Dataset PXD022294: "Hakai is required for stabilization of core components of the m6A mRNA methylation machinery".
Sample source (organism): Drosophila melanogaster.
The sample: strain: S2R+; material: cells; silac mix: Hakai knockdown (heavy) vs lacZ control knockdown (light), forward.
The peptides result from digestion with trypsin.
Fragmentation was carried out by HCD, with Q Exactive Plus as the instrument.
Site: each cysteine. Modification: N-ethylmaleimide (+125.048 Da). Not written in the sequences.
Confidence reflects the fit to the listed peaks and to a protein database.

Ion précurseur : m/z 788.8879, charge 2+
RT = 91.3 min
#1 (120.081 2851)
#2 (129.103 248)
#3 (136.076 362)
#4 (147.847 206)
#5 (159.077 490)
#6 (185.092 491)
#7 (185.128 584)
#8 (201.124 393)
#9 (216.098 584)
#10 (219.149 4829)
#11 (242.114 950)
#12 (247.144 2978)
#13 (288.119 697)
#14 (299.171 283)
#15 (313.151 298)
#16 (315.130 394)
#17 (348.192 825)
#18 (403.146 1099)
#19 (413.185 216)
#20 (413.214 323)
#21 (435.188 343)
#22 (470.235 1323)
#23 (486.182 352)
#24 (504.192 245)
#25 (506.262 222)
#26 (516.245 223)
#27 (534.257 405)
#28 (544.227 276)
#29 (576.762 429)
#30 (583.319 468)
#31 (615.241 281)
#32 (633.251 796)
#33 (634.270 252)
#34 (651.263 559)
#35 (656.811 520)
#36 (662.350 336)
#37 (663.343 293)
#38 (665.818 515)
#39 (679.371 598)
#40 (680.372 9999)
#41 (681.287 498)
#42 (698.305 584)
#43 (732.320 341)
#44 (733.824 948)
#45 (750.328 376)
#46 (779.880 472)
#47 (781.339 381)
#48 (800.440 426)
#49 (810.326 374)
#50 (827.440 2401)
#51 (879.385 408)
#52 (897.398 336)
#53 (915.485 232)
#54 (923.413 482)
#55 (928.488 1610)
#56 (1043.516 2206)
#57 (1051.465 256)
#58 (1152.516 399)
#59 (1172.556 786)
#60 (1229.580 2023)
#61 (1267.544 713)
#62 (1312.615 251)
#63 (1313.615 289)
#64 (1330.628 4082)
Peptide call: FVTGEDTFPLGNNR[Label:13C(6)15N(4)] [99%]
Elemental formula: C63[13C]6H103N15[15N]4O23 | Calculated mass: 1575.7557 Da | Precursor mass error: +3.5 ppm | Cleavages seen: 12 of 13
Ions assigned: 120.081 [imm. F], 159.077 [TG internal], 185.128 [y1], 201.124 [VT internal], 219.149 [a2], 247.144 [b2], 288.119 [TGE internal], 299.171 [y2], 348.192 [b3], 403.146 [TGED internal], 413.214 [y3], 470.235 [y4], 506.262 [a5], 516.245 [b5-H2O], 534.257 [b5], 583.319 [y5], 656.811 [y12-H2O²⁺], 663.343 [y6-NH3], 665.818 [y12²⁺], 680.372 [y6], 732.320 [b7-H2O], 750.328 [b7], 779.880 [p-H2O²⁺], 827.440 [y7], 879.385 [b8-H2O], 897.398 [b8], 928.488 [y8], 1043.516 [y9], 1172.556 [y10], 1229.580 [y11], 1312.615 [y12-H2O], 1313.615 [y12-H2O M+1], 1330.628 [y12]